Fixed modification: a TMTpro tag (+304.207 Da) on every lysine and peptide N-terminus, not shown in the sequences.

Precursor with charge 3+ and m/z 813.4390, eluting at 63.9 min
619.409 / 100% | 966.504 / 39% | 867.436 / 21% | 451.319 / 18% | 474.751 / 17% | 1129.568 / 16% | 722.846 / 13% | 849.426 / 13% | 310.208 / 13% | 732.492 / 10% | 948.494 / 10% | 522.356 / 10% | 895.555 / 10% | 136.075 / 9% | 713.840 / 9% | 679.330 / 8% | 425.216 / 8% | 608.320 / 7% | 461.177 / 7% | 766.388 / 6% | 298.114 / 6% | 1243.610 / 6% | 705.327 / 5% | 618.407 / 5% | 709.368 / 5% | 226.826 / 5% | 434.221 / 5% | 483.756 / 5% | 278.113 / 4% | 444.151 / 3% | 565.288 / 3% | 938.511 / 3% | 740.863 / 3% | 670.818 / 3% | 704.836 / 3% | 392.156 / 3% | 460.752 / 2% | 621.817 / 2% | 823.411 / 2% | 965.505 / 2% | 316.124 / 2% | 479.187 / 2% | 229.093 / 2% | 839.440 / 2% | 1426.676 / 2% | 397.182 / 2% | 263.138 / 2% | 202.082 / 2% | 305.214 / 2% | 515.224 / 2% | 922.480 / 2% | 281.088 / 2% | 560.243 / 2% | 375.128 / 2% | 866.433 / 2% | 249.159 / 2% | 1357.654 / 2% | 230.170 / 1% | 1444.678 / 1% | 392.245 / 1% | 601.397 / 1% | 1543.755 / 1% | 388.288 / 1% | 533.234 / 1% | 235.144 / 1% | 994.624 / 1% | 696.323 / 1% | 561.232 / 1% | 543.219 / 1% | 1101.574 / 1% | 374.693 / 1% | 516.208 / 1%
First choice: STDTGTVYNNSVYIPAK
Confidence: near certain, 99%
Monoisotopic mass: 2437.2986 Da; Intensity explained: 72%; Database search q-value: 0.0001; Protein: Uncharacterized protein (Bd3604, Q6MHE5); Location: 172-188; Residues whose order the peaks leave open: T2-D3
Ions assigned:
| m/z | ion |
|---|---|
| 136.075 | imm Y |
| 202.082 | internal NS |
| 229.093 | internal NN |
| 235.144 | internal VY-CO |
| 263.138 | internal VY |
| 278.113 | internal YN |
| 298.114 | internal NNS-H2O |
| 305.214 | tag ion |
| 310.208 | y3++ |
| 316.124 | internal NNS |
| 392.156 | internal YNN |
| 392.245 | b1 |
| 451.319 | y1 |
| 479.187 | internal YNNS |
| 522.356 | y2 |
| 601.397 | y3-H2O |
| 608.320 | b3 |
| 619.409 | y3 |
| 709.368 | b4 |
| 732.492 | y4 |
| 766.388 | b5 |
| 839.440 | a6 |
| 849.426 | b6-H2O |
| 867.436 | b6 |
| 895.555 | y5 |
| 938.511 | a7 |
| 948.494 | b7-H2O |
| 966.504 | b7 |
| 994.624 | y6 |
| 1101.574 | a8 |
| 1129.568 | b8 |
| 1243.610 | b9 |
| 1357.654 | b10 |
| 1426.676 | b11-H2O |
| 1444.678 | b11 |
| 1543.755 | b12 |

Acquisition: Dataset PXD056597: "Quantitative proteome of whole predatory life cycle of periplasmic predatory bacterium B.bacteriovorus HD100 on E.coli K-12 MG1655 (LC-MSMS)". Sample from Bdellovibrio bacteriovorus HD100. Sample conditions: strain: HD100 and K-12 MG1655; material: cell pellet; genotype: wild type; medium: Ca/HEPES buffer. The enzyme used for digestion was trypsin. Note that the instrument was Orbitrap Fusion Lumos.